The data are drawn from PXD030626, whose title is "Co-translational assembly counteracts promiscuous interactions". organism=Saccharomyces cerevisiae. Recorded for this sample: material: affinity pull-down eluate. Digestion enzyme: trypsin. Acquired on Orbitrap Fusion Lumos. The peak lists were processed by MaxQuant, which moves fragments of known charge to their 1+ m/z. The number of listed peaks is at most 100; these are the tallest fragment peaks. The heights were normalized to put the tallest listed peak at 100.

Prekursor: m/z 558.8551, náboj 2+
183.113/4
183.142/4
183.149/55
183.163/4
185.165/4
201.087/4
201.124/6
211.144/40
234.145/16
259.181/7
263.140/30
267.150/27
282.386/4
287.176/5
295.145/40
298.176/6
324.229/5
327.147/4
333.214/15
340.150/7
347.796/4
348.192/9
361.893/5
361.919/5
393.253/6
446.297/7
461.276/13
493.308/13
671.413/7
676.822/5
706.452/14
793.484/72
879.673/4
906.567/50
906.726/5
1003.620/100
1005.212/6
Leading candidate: LPLSFLIVSK 0.99
Calculated mass: 1115.6954 Da | Precursor error: +0.2 ppm | Protein match: Protein CAF130 (CAF130, P53280) | Protein positions: 154-163 | Species: Saccharomyces cerevisiae | Precursor neutral mass: 1115.696 Da | Order taken from the database: F5-L6, S9-K10
Annotation: 234.145 (y2 +SK); 333.214 (y3 +V); 446.297 (y4 +I); 706.452 (y6 +FL); 793.484 (y7 +S); 906.567 (y8 +L); 1003.620 (y9 +P); 211.144 (b2 +LP); 324.229 (b3 +L); 671.413 (b6 +SFL); 493.308 (y9-H2O^2); 393.253 (b4-H2O); 183.149 (a2); 183.113 (int LS-H2O); 201.124 (int LS); 298.176 (int PLS); 348.192 (int LSF); 461.276 (int LSFL)